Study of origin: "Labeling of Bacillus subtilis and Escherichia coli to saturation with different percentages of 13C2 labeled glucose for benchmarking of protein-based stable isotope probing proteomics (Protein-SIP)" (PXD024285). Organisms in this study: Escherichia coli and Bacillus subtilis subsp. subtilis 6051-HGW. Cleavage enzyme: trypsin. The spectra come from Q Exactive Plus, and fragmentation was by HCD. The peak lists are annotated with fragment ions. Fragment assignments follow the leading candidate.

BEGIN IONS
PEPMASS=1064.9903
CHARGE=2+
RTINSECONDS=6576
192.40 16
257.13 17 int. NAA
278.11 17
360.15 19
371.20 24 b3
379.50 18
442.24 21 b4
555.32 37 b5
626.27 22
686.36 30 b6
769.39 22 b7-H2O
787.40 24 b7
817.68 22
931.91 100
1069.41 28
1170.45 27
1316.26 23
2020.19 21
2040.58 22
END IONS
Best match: LEQALMTPDTDEYYNAAAL, high
Modifications: none; Formula: C93H141N21O34S; Calculated monoisotopic mass: 2127.9671 Da; Precursor error: -0.5 ppm; Matched intensity: 34%; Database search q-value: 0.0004; Protein: Biotin synthase (bioB, Q8X825); Taxon: Escherichia coli; Observed mass: 2127.966 Da